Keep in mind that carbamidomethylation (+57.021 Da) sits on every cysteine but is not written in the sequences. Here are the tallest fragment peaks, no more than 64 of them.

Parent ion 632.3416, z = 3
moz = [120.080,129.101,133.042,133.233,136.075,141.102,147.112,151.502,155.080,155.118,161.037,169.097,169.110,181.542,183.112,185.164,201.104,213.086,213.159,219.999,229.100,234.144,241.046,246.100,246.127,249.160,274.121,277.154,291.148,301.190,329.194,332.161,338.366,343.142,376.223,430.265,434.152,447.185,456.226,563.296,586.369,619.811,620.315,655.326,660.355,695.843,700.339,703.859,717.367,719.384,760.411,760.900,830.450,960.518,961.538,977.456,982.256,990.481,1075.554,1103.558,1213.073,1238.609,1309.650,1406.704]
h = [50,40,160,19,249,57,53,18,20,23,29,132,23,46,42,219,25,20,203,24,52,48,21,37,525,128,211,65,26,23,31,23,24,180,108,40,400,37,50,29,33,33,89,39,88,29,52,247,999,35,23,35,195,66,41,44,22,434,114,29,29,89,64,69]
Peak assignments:
mz,ion
136.075,Imm-Y
703.859,y12++
185.164,a2+
213.159,b2+
133.042,Imm-C(cam)
1075.554,y9+
376.223,b3+
1238.609,y10+
1406.704,y12+
960.518,y8+
1309.650,b11+
147.112,y1+
234.144,y2+
129.101,y1-H2O+
430.265,y4+
655.326,y11++
447.185,int. PAYN[Deamidated]
619.811,y10++
332.161,int. PAY
760.411,y13++
Interpretation: VLYLPAYN[Deamidated]CTLRPVSK 99%
Formula: C87H139N21O24S | Monoisotopic mass: 1894.0023 Da | Mass error: +0.4 ppm | Bond coverage: 11 of 15 | Protein: Fetuin-B (Fetub, Q9QXC1) | Protein positions: 132-147 | Residues whose order the peaks leave open: V1-L2, C9-L11, P13-V14

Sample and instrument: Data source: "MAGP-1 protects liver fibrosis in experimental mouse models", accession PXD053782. Species of origin: Mus musculus. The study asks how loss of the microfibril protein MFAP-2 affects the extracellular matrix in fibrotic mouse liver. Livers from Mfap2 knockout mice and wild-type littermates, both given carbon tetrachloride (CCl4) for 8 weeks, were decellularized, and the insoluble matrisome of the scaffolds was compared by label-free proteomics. Sample details: material: liver extracellular matrix scaffold; genotype: wild type (Mfap2+/+ littermate); treatment: carbon tetrachloride (CCl4) injection; time: 8 weeks of CCl4; extract: decellularized insoluble matrix, in-solution digest. The sample was digested using trypsin. Instrument: LTQ Orbitrap Elite (fragmentation by HCD).